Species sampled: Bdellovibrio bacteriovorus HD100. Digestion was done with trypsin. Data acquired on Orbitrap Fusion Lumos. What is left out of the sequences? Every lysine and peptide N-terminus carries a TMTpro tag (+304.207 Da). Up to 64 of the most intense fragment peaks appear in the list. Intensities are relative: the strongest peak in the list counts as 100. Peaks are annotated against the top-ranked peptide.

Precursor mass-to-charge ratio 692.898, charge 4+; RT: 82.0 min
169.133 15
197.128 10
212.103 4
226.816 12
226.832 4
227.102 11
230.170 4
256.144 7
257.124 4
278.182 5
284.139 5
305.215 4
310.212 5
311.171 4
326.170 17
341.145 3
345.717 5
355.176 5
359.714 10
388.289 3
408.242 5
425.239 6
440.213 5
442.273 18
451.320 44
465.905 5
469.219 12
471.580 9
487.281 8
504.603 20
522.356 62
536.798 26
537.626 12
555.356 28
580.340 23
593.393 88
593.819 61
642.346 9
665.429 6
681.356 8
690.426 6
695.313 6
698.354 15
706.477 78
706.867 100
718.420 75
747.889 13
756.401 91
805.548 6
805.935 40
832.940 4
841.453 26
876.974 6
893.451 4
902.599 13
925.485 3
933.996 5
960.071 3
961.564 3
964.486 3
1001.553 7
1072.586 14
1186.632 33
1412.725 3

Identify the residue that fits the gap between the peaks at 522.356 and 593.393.
The gap is 71.037, which matches alanine (A), residue mass 71.037.

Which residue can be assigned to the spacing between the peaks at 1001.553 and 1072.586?
The interval measures 71.033 and matches alanine (A), residue mass 71.037.

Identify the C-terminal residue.
Lysine, written K.

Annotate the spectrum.
  451.320 y1+
  522.356 y2+
  593.393 y3+
  706.477 y4+
  805.548 y5+
  902.599 y6+
  442.273 b1+
  555.356 b2+
  278.182 b2++
  718.420 b3+
  359.714 b3++
  408.242 b4++
  1001.553 b5+
  1072.586 b6+
  536.798 b6++
  1186.632 b7+
  593.819 b7++
  642.346 b8++
  1412.725 b9+
  706.867 b9++
  756.401 b10++
  805.935 b11++
  841.453 b12++
  876.974 b13++
  933.996 b14++
  698.354 b9-NH3++
  747.889 b10-NH3++
  832.940 b12-NH3++
  925.485 b14-NH3++
  690.426 a3+
  169.133 int(PV-CO)
  197.128 int(PV)
  212.103 int(NP)
  227.102 int(PE)
  256.144 int(PW-CO)
  257.124 int(AAN)
  284.139 int(PW)
  310.212 int(PVI)
  311.171 int(NPV)
  326.170 int(PEV)
  341.145 int(NPE)
  355.176 int(PWA)
  425.239 int(PEVV)
  440.213 int(NPEV)
  469.219 int(PWAN)
  695.313 int(PWANPE)
  305.215 tag ion

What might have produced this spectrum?
HLYPWANPEVVAANPVIAAK (0.99)